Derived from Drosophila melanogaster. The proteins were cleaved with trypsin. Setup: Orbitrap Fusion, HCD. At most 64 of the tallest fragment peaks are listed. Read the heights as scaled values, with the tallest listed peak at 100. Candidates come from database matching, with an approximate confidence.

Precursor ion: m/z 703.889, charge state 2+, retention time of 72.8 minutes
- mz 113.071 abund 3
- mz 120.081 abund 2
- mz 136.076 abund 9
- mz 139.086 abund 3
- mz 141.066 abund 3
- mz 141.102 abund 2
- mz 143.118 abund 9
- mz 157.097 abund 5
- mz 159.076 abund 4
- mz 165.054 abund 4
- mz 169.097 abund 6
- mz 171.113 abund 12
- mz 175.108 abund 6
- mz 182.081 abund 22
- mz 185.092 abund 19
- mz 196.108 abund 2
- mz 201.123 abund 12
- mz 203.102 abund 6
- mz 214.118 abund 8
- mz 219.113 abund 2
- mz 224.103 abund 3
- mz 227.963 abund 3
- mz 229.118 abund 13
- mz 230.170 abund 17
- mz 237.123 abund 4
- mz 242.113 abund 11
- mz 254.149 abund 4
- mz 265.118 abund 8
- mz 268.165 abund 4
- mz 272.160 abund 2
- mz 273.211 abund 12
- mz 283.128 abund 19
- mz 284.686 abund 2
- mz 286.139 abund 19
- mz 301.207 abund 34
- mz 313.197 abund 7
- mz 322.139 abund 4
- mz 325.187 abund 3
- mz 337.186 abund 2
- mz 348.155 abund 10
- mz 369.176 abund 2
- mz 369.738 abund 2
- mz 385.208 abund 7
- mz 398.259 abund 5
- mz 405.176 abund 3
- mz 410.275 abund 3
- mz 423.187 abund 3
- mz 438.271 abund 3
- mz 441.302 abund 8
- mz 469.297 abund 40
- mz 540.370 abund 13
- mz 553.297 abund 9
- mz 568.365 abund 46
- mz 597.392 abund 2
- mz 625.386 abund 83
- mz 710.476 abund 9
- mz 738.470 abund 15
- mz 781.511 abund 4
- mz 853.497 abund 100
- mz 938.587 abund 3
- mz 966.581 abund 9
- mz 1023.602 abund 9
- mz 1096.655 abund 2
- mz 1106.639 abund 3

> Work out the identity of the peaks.
  182.081 y1
  283.128 y2
  301.207 b1
  398.259 b2
  469.297 b3
  568.365 b4
  625.386 b5
  738.470 b6
  853.497 b7
  966.581 b8
  1023.602 b9
  265.118 y2-18
  423.187 y4-18
  1106.639 b10-18
  273.211 a1
  441.302 a3
  540.370 a4
  597.392 a5
  710.476 a6
  938.587 a8
  141.066 int. GT-18
  141.102 int. PA-28
  143.118 int. AV-28
  157.097 int. VG
  159.076 int. GT
  169.097 int. PA
  171.113 int. AV
  175.108 int. TT-28
  185.092 int. TT-18
  201.123 int. ID-28
  203.102 int. TT
  229.118 int. ID
  254.149 int. LGT-18
  268.165 int. PAV
  272.160 int. LGT
  286.139 int. GID
  325.187 int. PAVG
  385.208 int. VGID
  438.271 int. PAVGI
  553.297 int. PAVGID
  136.076 imm(Y)
  230.170 tag ion

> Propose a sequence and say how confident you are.
[TMT6plex]-APAVGIDLGTTY (firm, 99%)

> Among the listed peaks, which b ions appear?
b1, b2, b3, b4, b5, b6, b7, b8 and b9.